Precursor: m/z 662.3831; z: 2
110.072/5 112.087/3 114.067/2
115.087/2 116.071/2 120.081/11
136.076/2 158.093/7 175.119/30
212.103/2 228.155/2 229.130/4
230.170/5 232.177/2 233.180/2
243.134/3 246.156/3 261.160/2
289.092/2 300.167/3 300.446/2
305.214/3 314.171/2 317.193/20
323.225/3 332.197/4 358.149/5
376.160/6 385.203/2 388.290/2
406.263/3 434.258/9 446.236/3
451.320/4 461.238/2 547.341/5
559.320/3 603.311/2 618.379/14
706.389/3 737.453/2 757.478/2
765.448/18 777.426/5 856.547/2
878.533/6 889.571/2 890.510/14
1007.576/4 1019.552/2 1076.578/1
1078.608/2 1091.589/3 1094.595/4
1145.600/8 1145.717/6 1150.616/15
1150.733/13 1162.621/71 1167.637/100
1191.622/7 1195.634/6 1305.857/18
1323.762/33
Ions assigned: y1 +R at 175.119, y2 +A at 246.156, y3 +A at 317.193, y4 +E at 446.236, y5 +L at 559.320, y6 +F at 706.389, y7 +A at 777.426, y8 +L at 890.510, b1 +(+304.21)-E at 434.258, b2 +L at 547.341, b3 +A at 618.379, b4 +F at 765.448, b5 +L at 878.533, b6 +E at 1007.576, b7 +A at 1078.608, y1-NH3 at 158.093, y2-NH3 at 229.130, y3-NH3 at 300.167, a1 at 406.263, a4 at 737.453, p at 1323.762, int. LEA at 314.171, int. LAF at 332.197, int. AFLE at 461.238, immonium R-NH3 at 112.087, immonium F at 120.081, whole tag at 305.214
Best candidate: (+304.21)-ELAFLEAAR
Probability: 99%
Molecular formula: C54[13C]7H99N13[15N]2O17 | Theoretical neutral mass: 1322.7519 Da | Precursor error: -0.2 ppm | Matched intensity: 40% | Taxon: Homo sapiens | Order taken from the database: none

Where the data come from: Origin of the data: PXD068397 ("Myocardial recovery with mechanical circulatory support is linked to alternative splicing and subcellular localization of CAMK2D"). Source organism: Homo sapiens. The proteins underwent trypsin digestion. Mass spectrometer used: Q Exactive HF-X. The software merged each recognised isotope cluster into one peak at charge 1.